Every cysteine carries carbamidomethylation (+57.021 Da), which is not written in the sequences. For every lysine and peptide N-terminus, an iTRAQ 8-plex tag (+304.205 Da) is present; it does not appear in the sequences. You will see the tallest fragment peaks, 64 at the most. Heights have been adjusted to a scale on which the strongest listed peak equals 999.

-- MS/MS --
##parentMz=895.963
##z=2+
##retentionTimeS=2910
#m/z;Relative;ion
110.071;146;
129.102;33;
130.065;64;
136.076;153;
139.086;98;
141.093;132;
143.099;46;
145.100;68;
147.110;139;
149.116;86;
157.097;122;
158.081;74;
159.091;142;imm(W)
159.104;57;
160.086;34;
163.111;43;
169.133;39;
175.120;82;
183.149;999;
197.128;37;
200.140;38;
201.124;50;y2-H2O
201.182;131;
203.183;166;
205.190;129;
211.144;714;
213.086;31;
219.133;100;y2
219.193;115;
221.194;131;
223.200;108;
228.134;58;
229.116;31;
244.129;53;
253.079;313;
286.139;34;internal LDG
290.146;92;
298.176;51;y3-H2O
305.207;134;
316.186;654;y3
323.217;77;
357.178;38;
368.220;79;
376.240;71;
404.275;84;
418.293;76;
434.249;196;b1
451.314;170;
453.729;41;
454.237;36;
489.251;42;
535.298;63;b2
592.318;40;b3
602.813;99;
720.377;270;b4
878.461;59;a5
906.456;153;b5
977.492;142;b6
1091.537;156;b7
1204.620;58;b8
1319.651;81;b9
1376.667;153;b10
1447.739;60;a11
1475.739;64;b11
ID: ETGQWANLDGVPIS (99%)
Modifications: only the fixed ones; Formula: C72[13C]7H123N20[15N]O26; Theoretical neutral mass: 1789.9153 Da; Matched intensity: 31%; Bonds covered: 12 of 13; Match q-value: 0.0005; Protein's organism: Penaeus vannamei; Observed mass: 1789.911 Da; Peptide ends: one end was not made by the enzyme; Residues the ladder does not order: I13-S14

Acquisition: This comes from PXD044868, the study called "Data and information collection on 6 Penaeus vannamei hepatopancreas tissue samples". The sample originates from Penaeus vannamei. Sample conditions: material: hepatopancreas; treatment: white spot syndrome virus infection; time: 12 h post infection. Digest: trypsin. Recorded on Q Exactive HF.